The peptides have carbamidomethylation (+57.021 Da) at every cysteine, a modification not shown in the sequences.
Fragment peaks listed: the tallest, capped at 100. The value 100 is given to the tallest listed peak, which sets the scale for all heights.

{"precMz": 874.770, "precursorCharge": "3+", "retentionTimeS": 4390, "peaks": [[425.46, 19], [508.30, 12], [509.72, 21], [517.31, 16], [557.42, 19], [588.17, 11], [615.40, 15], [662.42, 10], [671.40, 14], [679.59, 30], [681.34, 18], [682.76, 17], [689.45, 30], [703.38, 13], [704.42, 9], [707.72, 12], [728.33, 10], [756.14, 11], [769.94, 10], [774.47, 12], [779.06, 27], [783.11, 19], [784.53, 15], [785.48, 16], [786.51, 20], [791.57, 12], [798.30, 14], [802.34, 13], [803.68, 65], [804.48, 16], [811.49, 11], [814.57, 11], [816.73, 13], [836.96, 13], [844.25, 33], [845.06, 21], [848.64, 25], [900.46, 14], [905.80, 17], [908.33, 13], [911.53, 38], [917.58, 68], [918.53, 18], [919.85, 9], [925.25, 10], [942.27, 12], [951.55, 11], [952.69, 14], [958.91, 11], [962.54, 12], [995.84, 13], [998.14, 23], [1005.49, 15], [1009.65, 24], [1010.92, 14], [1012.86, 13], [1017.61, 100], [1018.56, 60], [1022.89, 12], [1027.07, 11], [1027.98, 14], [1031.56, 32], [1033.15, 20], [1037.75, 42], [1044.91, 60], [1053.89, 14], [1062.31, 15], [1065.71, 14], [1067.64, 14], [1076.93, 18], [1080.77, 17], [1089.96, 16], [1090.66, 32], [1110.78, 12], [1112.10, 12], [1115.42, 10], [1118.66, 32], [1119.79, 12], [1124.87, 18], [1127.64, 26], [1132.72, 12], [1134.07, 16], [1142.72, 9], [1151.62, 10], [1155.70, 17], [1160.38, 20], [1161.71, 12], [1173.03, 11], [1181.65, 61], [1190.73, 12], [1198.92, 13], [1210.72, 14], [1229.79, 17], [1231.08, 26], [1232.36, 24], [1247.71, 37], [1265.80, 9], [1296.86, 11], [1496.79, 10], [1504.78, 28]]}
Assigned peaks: 557.42 y5, 791.57 y7 +SF, 1017.61 y9 +PE, 1118.66 y10 +T, 1247.71 y11 +E, 1053.89 y19++, 1160.38 y21++ +NV, 517.31 b4, 917.58 b8, 1127.64 b10 +PI, 1504.78 b13 +TFE, 803.68 b14++ +T, 671.40 b6-H2O, 900.46 b8-NH3, 679.59 b12-H2O++, 774.47 y7-NH3 or a7, 918.53 b8 13C, 1018.56 y9 13C, 1119.79 y10 13C
Hits:
* CE(+14.02)NVATLDPITFETPESFISLPK 85%
PTMs: methylation on E2; Elemental formula: C118H184N26O39S; Bonds covered: 9 of 22; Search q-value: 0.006

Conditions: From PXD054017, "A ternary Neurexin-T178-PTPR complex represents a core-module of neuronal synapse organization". Species listed for the study: Mus musculus and Rattus norvegicus. Sample details: material: brain membrane fraction; treatment: affinity purification with anti-NRX1-3; method: Orbitrap Elite, CID top10. Protease for the digest: trypsin. For these spectra the fragmentation method was CID. Expect fragment mass errors of up to 0.5 m/z.